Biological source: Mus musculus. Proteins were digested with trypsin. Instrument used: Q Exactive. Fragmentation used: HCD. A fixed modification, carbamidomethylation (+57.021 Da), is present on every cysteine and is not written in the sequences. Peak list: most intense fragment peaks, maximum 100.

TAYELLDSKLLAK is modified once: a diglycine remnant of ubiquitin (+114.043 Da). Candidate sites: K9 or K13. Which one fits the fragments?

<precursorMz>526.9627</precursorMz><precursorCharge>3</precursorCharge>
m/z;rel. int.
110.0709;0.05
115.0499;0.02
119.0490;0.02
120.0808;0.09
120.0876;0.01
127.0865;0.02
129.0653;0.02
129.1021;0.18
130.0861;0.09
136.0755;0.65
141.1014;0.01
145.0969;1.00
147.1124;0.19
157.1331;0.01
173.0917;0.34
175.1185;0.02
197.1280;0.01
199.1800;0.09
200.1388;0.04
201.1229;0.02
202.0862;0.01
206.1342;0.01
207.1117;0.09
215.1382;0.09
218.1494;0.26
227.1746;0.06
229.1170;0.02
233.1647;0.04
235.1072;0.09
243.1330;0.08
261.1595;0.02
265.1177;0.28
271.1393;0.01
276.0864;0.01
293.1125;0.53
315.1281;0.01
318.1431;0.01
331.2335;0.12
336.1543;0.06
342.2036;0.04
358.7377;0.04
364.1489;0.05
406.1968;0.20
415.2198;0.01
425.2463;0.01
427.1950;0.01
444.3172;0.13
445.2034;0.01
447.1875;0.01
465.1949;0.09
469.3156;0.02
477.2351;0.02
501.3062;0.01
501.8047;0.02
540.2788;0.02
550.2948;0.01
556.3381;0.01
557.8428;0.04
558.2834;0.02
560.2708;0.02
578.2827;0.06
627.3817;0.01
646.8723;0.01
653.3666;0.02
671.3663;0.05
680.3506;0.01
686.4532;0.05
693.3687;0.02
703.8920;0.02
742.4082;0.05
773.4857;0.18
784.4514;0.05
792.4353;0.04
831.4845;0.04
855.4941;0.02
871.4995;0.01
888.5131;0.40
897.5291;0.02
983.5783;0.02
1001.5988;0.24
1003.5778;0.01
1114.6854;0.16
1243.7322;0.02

A fit to y1 at 147.1124, y2 at 218.1494 and y4 at 444.3172 is obtained with K9 and not with K13. It sits on K9: TAYELLDSK(gg)LLAK.

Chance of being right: 99%
Explained peaks: 147.1124 y1, 218.1494 y2, 331.2335 y3, 444.3172 y4, 686.4532 y5, 773.4857 y6, 888.5131 y7, 1001.5988 y8, 501.3062 y8^2+, 1114.6854 y9, 557.8428 y9^2+, 1243.7322 y10, 703.8920 y11^2+, 173.0917 b2, 336.1543 b3, 465.1949 b4, 578.2827 b5, 129.1021 y1-H2O, 130.0861 y1-NH3, 200.1388 y2-H2O, 201.1229 y2-NH3, 983.5783 y8-H2O, 318.1431 b3-H2O, 447.1875 b4-H2O, 560.2708 b5-H2O, 145.0969 a2, 199.1800 int. LL-CO, 207.1117 int. AY-CO, 215.1382 int. EL-CO, 227.1746 int. LL, 229.1170 int. LD, 235.1072 int. AY, 243.1330 int. EL, 265.1177 int. YE-CO, 293.1125 int. YE, 342.2036 int. LLD, 364.1489 int. AYE, 406.1968 int. YEL, 427.1950 int. DSK(gg)-H2O, 445.2034 int. DSK(gg), 469.3156 int. K(gg)LL, 477.2351 int. AYEL, 558.2834 int. LDSK(gg), 136.0755 imm Y